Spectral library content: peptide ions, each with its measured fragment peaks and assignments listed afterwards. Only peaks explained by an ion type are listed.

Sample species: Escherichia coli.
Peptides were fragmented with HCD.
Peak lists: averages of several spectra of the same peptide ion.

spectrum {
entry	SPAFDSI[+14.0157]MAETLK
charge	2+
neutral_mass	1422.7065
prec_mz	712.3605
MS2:
{120.081, 197} "immonium F"
{129.102, 127} "y_1-H2O"
{130.087, 98} "y_1-NH3"
{141.102, 139} "PA-CO internal"
{147.113, 212} "y_1"
{157.097, 795} "a_2"
{169.097, 283} "PA internal"
{185.092, 984} "b_2"
{238.119, 235} "b_3-H2O"
{256.129, 999} "b_3"
{260.197, 103} "y_2"
{316.165, 77} "PAF internal"
{361.244, 217} "y_3"
{375.203, 177} "a_4"
{403.197, 118} "b_4"
{431.192, 162} "PAFD internal"
{490.286, 105} "y_4"
{518.226, 138} "b_5"
{561.325, 202} "y_5"
{692.365, 318} "y_6"
{714.348, 56} "b_7-H2O"
{819.461, 111} "y_7"
{906.497, 303} "y_8"
{1021.524, 540} "y_9"
{1168.590, 404} "y_10"
{1239.632, 256} "y_11"
}
How sure: secure

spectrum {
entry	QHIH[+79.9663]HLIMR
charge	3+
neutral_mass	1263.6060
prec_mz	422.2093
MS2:
{175.119, 111} "y_1"
{248.114, 103} "b_2-H2O"
{249.098, 246} "b_2-NH3"
{289.133, 31} "y_2-NH3"
{306.159, 105} "y_2"
{335.196, 368} "y_5²⁺"
{361.197, 90} "b_3-H2O"
{362.181, 48} "b_3-NH3"
{389.550, 716} "parent-H3PO4³⁺"
{389.880, 999} "parent-H3PO4³⁺ M+1"
{419.243, 351} "y_3"
{532.327, 376} "y_4"
{669.385, 174} "y_5"
}
How sure: secure

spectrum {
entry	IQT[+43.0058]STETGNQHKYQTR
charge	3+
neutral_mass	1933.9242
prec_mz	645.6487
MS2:
{101.072, 92} "immonium Q"
{102.056, 102} "immonium E"
{110.072, 999} "immonium H"
{136.076, 80} "immonium Y"
{175.119, 424} "y_1"
{212.103, 80} "QT-H2O internal"
{214.156, 66} "a_2"
{225.124, 392} "b_2-NH3"
{230.114, 69} "QT internal"
{242.151, 526} "b_2"
{266.161, 94} "HK internal"
{276.167, 229} "y_2"
{404.226, 233} "y_3"
{567.291, 918} "y_4"
{616.810, 266} "y_10²⁺"
{695.385, 320} "y_5"
{775.373, 74} "y_13²⁺"
{832.443, 298} "y_6"
{960.505, 62} "y_7"
{961.523, 61} "y_7 M+1"
{1131.562, 98} "y_9"
}
How sure: secure

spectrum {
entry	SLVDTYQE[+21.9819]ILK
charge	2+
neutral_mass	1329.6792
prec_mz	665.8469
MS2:
{129.102, 379} "y_1-H2O"
{130.087, 328} "y_1-NH3"
{136.076, 139} "immonium Y"
{147.113, 352} "y_1"
{173.128, 999} "a_2"
{201.124, 531} "b_2"
{260.197, 215} "y_2"
{282.180, 33} "b_3-H2O"
{300.191, 38} "b_3"
{373.280, 27} "y_3"
{516.262, 36} "b_5"
{565.789, 116} "y_9²⁺"
{652.359, 39} "y_5"
{815.435, 67} "y_6"
{916.474, 218} "y_7"
{930.414, 163} "a_8"
{958.413, 566} "b_8"
{1031.501, 474} "y_8"
{1043.501, 150} "a_9"
{1071.497, 234} "b_9"
{1113.536, 33} "y_9-NH3"
{1130.571, 398} "y_9"
{1156.580, 192} "a_10"
{1184.581, 120} "b_10"
{1185.569, 65} "b_10 M+1"
}
How sure: secure